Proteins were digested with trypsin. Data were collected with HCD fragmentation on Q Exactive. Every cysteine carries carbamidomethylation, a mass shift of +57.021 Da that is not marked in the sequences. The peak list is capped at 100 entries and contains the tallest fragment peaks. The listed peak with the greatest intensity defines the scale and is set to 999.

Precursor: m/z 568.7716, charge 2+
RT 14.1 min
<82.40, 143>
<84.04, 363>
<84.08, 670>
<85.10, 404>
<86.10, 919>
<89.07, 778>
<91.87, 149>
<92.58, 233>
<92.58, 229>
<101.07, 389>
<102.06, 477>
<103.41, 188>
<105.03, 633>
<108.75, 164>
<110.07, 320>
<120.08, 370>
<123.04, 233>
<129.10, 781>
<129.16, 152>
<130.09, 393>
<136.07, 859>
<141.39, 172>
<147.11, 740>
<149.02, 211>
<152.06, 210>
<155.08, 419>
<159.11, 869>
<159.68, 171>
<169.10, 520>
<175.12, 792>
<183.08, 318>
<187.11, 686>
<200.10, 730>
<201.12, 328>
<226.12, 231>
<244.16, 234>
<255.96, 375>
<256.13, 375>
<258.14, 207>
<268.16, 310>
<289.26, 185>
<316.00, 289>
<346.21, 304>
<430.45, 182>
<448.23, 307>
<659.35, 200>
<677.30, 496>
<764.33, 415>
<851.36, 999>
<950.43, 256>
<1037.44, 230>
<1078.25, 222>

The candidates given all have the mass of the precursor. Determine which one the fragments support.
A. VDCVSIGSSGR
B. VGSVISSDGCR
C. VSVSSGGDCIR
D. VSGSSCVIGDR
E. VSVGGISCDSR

Pick C, VSVSSGGDCIR. Matched b and y fragment ions: 1 for A, 1 for B, 7 for C, 4 for D and 4 for E.

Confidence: near certain
Matched peaks:
y8	851.36
imm(L/I)	86.10
a2	159.11
y1	175.12
b2	187.11
b2-H2O	169.10
y6	677.30
y7	764.33
b3-H2O	268.16
y3	448.23
y9	950.43